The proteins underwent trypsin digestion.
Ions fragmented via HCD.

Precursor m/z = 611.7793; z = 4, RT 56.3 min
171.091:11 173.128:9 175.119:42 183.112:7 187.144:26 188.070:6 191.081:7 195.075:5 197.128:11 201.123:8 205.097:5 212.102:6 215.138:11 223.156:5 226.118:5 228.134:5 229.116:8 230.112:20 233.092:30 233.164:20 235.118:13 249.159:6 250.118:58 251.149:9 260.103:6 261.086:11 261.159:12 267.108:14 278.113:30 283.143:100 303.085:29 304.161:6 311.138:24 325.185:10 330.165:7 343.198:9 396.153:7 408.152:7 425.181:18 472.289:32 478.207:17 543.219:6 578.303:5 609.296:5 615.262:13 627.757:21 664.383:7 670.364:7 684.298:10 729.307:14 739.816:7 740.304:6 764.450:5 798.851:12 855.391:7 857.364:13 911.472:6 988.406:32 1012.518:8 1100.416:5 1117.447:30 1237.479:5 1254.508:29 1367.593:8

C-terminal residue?
The residue is arginine (R).

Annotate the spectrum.
175.119: y1
187.144: int. LT-CO
197.128: int. LT-H2O
212.102: int. TQ-H2O
215.138: int. LT
223.156: int. LH-CO
230.112: int. TQ
233.164: int. FL-CO
250.118: int. YN-CO
251.149: int. LH
261.159: int. FL
267.108: int. HE
278.113: int. YN
283.143: a2
304.161: y2
311.138: b2
325.185: int. LTQ-H2O
343.198: int. LTQ
408.152: b3-NH3
425.181: b3
478.207: y3
615.262: y4
627.757: y9++
684.298: y10++
729.307: y5
739.816: y11-NH3++
798.851: y12++
855.391: y13++
857.364: y6
988.406: y7
1100.416: y8-NH3
1117.447: y8
1237.479: y9-NH3
1254.508: y9
1367.593: y10

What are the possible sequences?
FYNYFLTQLHEMQNHC(+71.04)ER [fairly confident]

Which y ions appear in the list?
y1, y2, y3, y4, y5, y6, y7, y8, y9, y10, y12 and y13.

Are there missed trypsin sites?
No, none.

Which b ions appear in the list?
b2 and b3.